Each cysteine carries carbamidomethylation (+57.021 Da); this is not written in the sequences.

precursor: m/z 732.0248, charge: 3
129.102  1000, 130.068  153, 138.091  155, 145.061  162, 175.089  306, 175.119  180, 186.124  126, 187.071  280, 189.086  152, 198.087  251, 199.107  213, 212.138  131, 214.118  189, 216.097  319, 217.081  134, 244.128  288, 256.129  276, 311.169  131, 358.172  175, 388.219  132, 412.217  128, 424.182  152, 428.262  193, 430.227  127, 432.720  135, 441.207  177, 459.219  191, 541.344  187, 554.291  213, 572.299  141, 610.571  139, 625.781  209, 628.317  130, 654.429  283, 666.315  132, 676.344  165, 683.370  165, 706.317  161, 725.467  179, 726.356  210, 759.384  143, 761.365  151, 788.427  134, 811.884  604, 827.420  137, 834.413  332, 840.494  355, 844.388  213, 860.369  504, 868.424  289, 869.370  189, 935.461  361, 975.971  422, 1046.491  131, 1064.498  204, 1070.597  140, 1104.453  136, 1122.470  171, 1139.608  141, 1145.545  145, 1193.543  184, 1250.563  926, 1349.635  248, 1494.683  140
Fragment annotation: 676.344 y6 | 834.413 y8 +GT | 935.461 y9 +T | 1064.498 y10 +E | 1193.543 y11 +E | 1250.563 y12 +G | 625.781 y12++ | 1349.635 y13 +V | 761.365 y15++ +TA | 811.884 y16++ +T | 868.424 y17++ +L | 975.971 y19++ +NT | 145.061 b2 +SG | 244.128 b3 +V | 358.172 b4 +N | 459.219 b5 +T | 572.299 b6 +L | 129.102 y1-H2O | 759.384 y7-H2O | 1046.491 y10-H2O | 666.315 y13-H2O++ | 441.207 b5-H2O | 554.291 b6-H2O | 827.420 b9-H2O | 726.356 precursor-NH3+++ | 186.124 internal GK | 187.071 internal GE | 198.087 internal NT[-18.0106] | 214.118 internal VN | 216.097 internal NT | 430.227 internal NTLT
Rank 1: SGVNTLTTAVGEETGTNT[-18.0106]GKM[+15.9949]K
Posterior probability: 0.80
Alternatives: SGVNTLTTAVGEETGT[-18.0106]NTGKM[+15.9949]K [0.05]
These differ only in where the modification sits.
Taxon: Nitrososphaera viennensis

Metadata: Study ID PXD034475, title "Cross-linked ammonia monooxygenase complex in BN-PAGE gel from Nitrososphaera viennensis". Sample origin: Nitrososphaera viennensis EN76. Experimental condition: strain: EN76; material: membrane protein complex (ammonia monooxygenase band); treatment: DSSO cross-linking; medium: freshwater medium with ammonium chloride and pyruvate, continuous culture; extract: DDM membrane extract, BN-PAGE band 7. The digestion used trypsin. Instrument: Q Exactive HF (fragmentation by HCD).